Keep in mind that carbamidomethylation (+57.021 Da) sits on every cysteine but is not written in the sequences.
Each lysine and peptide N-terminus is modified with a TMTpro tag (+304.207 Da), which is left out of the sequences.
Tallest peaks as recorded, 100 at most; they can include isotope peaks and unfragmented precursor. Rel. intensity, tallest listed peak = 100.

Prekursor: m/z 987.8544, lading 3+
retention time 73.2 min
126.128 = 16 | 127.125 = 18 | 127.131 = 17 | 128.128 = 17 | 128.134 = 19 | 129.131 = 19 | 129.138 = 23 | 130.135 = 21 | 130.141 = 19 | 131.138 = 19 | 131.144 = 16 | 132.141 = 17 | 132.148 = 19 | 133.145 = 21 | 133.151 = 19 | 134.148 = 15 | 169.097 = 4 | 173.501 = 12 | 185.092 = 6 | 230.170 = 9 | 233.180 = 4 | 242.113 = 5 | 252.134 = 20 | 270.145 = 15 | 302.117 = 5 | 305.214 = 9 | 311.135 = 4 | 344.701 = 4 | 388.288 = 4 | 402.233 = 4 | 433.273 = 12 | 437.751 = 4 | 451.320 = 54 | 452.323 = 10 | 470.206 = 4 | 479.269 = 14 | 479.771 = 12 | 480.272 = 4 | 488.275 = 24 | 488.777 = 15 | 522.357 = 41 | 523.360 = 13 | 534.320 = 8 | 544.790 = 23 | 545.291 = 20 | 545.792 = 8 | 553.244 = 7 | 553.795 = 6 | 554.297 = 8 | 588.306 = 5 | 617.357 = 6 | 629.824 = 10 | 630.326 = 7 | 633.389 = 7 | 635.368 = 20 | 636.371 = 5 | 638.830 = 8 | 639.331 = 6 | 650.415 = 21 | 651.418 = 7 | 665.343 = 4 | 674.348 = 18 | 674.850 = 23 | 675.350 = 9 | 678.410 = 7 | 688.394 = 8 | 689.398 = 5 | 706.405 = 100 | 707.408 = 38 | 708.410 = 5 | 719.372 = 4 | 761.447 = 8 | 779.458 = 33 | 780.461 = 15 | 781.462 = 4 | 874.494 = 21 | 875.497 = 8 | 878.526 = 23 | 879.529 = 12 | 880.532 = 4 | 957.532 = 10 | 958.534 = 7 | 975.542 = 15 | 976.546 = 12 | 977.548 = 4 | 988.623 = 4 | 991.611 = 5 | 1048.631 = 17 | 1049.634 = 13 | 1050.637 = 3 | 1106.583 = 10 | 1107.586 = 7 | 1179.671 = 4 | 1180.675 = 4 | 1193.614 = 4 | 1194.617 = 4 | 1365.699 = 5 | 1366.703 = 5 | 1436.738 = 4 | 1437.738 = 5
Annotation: 451.320 y1 +K, 522.357 y2 +A, 650.415 y3 +Q, 779.458 y4 +E, 878.526 y5 +V, 991.611 y6 +L, 1048.631 y7 +G, 1179.671 y8 +M, 433.273 b1 +Q, 534.320 b2 +T, 635.368 b3 +T, 706.405 b4 +A, 874.494 b6 +PA, 975.542 b7 +T, 1106.583 b8 +M, 1193.614 b9 +S, 1365.699 b11 +TA, 1436.738 b12 +A, 633.389 y3-NH3, 761.447 y4-H2O, 617.357 b3-H2O, 688.394 b4-H2O, 957.532 b7-H2O, 678.410 a4, 169.097 internal AP, 252.134 internal TAP-H2O, 270.145 internal TAP, 305.214 whole tag, 126.128 reporter ion, 127.125 reporter ion, 127.131 reporter ion, 128.128 reporter ion, 128.134 reporter ion, 129.131 reporter ion, 129.138 reporter ion, 130.135 reporter ion, 130.141 reporter ion, 131.138 reporter ion, 131.144 reporter ion, 132.141 reporter ion, 132.148 reporter ion, 133.145 reporter ion, 133.151 reporter ion, 134.148 reporter ion, 452.323 y1 isotope, 523.360 y2 isotope, 636.371 b3 isotope, 651.418 y3 isotope, 689.398 b4-H2O isotope, 707.408 b4 isotope, 708.410 b4 2nd isotope, 780.461 y4 isotope, 781.462 y4 2nd isotope, 875.497 b6 isotope, 879.529 y5 isotope, 880.532 y5 2nd isotope, 958.534 b7-H2O isotope, 976.546 b7 isotope, 977.548 b7 2nd isotope, 1049.634 y7 isotope, 1050.637 y7 2nd isotope, 1107.586 b8 isotope, 1180.675 y8 isotope, 1194.617 b9 isotope, 1366.703 b11 isotope, 1437.738 b12 isotope
Plausible peptides: {"QTTAPATMSTAASGTTMGLVEQAK": 0.99}
Modified residues: only the fixed ones | Theoretical neutral mass: 2960.5444 Da | Bonds covered: 18 of 23 | Protein: Calcium/calmodulin-dependent protein kinase type II subunit beta (Camk2b, P08413) | Location: 319-342 | Protein's organism: Rattus norvegicus | Neutral mass: 2960.541 Da | Order not fixed by the main ion series: P5-A6, T10-A11, S13-T16

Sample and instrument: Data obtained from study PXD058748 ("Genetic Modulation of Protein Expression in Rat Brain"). The origin of the sample is Rattus norvegicus. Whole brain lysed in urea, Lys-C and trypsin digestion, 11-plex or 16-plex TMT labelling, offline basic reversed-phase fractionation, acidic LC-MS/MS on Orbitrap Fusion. Sample details: material: whole brain. Protease for the digest: trypsin. MS/MS on Orbitrap Fusion, fragmentation by HCD.